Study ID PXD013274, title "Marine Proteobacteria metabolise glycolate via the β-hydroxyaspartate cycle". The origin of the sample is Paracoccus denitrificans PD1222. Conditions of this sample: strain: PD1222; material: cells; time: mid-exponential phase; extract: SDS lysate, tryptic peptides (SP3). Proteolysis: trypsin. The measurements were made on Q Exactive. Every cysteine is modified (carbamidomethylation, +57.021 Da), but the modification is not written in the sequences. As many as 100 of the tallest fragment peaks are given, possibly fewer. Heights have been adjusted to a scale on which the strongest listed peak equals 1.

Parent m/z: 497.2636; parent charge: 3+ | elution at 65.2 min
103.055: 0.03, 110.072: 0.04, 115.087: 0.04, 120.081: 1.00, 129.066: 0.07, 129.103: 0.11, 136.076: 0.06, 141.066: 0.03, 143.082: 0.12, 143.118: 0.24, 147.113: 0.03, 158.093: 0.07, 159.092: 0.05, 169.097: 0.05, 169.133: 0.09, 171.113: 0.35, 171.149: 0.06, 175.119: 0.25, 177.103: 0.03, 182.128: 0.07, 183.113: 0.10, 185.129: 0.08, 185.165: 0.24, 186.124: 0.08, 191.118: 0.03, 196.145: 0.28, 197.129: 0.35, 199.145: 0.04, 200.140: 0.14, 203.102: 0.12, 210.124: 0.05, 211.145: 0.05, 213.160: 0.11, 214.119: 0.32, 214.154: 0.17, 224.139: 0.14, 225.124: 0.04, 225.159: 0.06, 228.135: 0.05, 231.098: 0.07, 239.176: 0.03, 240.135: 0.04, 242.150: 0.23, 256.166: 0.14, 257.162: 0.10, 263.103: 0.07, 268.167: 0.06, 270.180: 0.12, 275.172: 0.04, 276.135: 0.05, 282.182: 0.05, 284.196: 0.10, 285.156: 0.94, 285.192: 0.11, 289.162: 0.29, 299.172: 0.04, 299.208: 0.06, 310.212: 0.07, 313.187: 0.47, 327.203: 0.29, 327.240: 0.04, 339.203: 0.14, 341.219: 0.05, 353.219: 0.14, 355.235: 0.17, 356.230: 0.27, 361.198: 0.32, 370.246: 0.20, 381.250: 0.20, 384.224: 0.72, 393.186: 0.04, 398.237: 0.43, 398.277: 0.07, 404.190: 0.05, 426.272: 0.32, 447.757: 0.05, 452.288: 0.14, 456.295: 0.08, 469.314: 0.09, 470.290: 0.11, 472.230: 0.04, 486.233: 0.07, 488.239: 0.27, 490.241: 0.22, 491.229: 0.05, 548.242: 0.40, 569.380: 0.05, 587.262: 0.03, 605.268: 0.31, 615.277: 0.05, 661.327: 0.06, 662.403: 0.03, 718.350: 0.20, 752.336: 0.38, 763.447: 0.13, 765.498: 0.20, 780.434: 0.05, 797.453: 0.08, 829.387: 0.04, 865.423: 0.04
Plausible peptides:
- VAVVAGFQGLGSDNR | 0.99
Elemental formula: C64H104N20O21; Precursor mass error: +0.3 ppm; Bonds covered: 8 of 14; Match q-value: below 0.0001; Protein match: Aspartokinase (Pden_0862, A1B0C9); Position in protein: 131-145; Order taken from the database: V1-A2, V4-Q8, G11-S12
Marked peaks: immonium F (120.08); a2 (143.12); y1-NH3 (158.09); b2 (171.11); y1 (175.12); int(VAG) (228.14); b3 (270.18); int(AGF) (276.14); y2 (289.16); int(QGL) (299.17); int(VVAG) (327.20); int(AVVA) (341.22); y3 (404.19); y9-H2O²⁺ (488.24); y5 (548.24); y6 (661.33); y7 (718.35); y8-NH3 (829.39)
Looks chimeric with: QLFDEWR, charge 2, m/z 497.24; its peaks: b2 (242.15); y2 (361.20); y3 (490.24); y4 (605.27); y5 (752.34); y6 (865.42)